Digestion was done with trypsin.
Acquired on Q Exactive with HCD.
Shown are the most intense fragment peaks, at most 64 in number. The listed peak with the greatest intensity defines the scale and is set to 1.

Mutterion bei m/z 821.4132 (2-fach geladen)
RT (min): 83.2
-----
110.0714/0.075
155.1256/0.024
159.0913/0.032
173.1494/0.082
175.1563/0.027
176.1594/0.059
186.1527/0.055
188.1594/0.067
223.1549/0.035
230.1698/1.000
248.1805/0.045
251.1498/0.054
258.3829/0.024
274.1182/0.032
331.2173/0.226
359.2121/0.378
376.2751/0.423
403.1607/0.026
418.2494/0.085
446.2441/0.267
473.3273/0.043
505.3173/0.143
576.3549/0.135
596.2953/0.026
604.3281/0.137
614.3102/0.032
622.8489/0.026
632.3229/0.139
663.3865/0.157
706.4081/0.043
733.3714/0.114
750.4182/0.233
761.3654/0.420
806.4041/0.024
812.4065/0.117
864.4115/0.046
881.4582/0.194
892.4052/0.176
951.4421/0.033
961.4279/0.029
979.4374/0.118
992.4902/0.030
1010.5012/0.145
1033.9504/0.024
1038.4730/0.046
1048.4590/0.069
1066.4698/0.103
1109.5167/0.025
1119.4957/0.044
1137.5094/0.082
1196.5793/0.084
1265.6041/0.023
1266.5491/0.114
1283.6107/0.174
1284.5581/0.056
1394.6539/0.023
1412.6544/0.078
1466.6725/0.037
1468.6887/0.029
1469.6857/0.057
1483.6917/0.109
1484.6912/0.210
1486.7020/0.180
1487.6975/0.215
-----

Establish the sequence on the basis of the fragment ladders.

The precursor ion at m/z 821.4132 carries charge 2+, so its neutral mass is 1640.812 Da.

We read the y series from the C-terminus, starting from water plus a proton (19.018):
y1 376.2751: +357.2573 = K(+229.16)
y2 505.3173: +129.0422 = E
y3 576.3549: +71.0376 = A
y4 663.3865: +87.0316 = S
y5 750.4182: +87.0317 = S
y6 881.4582: +131.0400 = M
y7 1010.5012: +129.0430 = E
y8 1196.5793: +186.0781 = W
y9 1283.6107: +87.0314 = S
Interval from the last y ion to the full peptide (MH+): 358.21 = E with the terminal +229.16

b ions read from the N-terminal end; the starting point is a proton (1.007):
b1 359.2121: +358.2048 = E with the terminal +229.16
b2 446.2441: +87.0320 = S
b3 632.3229: +186.0788 = W
b4 761.3654: +129.0425 = E
b5 892.4052: +131.0398 = M
b6 979.4374: +87.0322 = S
b7 1066.4698: +87.0324 = S
b8 1137.5094: +71.0396 = A
b9 1266.5491: +129.0397 = E
MH+ - H2O - last b ion: 357.26 = K(+229.16)

This spectrum was matched to [+229.1629]-ESWEMSSAEK[+229.1629], which has a computed mass of 1640.812 Da.

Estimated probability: 0.99
Assigned peaks: 376.2751 -> y1 | 505.3173 -> y2 | 576.3549 -> y3 | 663.3865 -> y4 | 750.4182 -> y5 | 881.4582 -> y6 | 1010.5012 -> y7 | 1196.5793 -> y8 | 1283.6107 -> y9 | 359.2121 -> b1 | 446.2441 -> b2 | 632.3229 -> b3 | 761.3654 -> b4 | 892.4052 -> b5 | 979.4374 -> b6 | 1066.4698 -> b7 | 1137.5094 -> b8 | 1266.5491 -> b9 | 992.4902 -> y7-H2O | 1265.6041 -> y9-H2O | 614.3102 -> b3-H2O | 961.4279 -> b6-H2O | 1048.4590 -> b7-H2O | 1119.4957 -> b8-H2O | 331.2173 -> a1 | 418.2494 -> a2 | 604.3281 -> a3 | 733.3714 -> a4 | 864.4115 -> a5 | 951.4421 -> a6 | 1038.4730 -> a7 | 1109.5167 -> a8 | 812.4065 -> prec-H2O++ | 274.1182 -> int(SW) | 403.1607 -> int(SWE) | 159.0913 -> W immonium | 230.1698 -> tag ion